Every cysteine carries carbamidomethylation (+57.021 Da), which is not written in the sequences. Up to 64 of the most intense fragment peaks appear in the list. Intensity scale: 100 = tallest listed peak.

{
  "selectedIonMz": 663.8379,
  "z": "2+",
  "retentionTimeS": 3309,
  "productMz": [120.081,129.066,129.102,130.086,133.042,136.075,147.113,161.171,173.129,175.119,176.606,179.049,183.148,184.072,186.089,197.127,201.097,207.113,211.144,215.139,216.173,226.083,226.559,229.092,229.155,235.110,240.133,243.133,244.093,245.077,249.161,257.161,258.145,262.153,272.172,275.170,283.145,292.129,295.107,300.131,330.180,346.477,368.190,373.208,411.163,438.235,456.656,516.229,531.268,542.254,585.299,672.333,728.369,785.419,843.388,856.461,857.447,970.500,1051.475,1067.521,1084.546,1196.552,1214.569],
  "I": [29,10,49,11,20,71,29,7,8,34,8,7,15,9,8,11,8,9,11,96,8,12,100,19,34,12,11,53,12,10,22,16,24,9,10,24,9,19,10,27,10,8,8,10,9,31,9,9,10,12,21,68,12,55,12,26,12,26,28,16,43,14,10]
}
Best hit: IENNALSFYQK (near certain)
Molecular formula: C60H91N15O19; Monoisotopic mass: 1325.6616 Da; Share of listed intensity explained: 61%; Backbone bonds with an ion: 9 of 10; Protein: Type II and III secretion system protein (CBS1_02350, A0ABX5QUK4); Location: 184-194; Taxon: Fervidobacterium changbaicum; Measured neutral mass: 1325.661 Da
Identified fragments: 147.113 (y1) | 275.170 (y2) | 438.235 (y3) | 585.299 (y4) | 672.333 (y5) | 785.419 (y6) | 856.461 (y7) | 970.500 (y8) | 1084.546 (y9) | 243.133 (b2) | 542.254 (b5) | 129.102 (y1-H2O) | 130.086 (y1-NH3) | 257.161 (y2-H2O) | 258.145 (y2-NH3) | 1067.521 (y9-NH3) | 1196.552 (y10-NH3) | 215.139 (a2) | 186.089 (internal-NA) | 201.097 (internal-NN-CO) | 226.083 (internal-EN-H2O) | 229.092 (internal-NN) | 244.093 (internal-EN) | 292.129 (internal-YQ) | 300.131 (internal-NNA) | 120.081 (imm. F) | 136.075 (imm. Y)

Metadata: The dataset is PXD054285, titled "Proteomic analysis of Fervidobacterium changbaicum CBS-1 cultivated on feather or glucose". The sample material stems from Fervidobacterium changbaicum. Conditions of this sample: strain: CBS-1; genome: CP026721. Peptides were produced with trypsin as the protease. Measurements were performed with Orbitrap Exploris 480 as the instrument.